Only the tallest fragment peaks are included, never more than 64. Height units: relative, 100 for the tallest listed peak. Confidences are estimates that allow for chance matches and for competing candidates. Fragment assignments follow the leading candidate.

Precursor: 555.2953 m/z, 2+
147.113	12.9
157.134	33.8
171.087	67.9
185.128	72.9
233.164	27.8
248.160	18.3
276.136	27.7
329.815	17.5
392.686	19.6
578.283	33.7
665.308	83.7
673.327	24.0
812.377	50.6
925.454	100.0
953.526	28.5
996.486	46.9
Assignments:
925.454: y8
665.308: y6
185.128: b2
812.377: y7
996.486: y9
157.134: a2
578.283: y5
248.160: y2
147.113: y1
Putative IDs: {"LALFSSNETK": "99%"}
PTMs: none; Calculated monoisotopic mass: 1108.5764 Da; Error: -0.4 ppm; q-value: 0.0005; Residues the ladder does not order: S6-E8

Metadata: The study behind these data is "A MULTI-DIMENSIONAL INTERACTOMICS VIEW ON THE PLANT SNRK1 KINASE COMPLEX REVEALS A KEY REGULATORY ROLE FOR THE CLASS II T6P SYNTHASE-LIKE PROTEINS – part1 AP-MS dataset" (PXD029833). This one is from Arabidopsis thaliana. The peptides result from digestion with trypsin.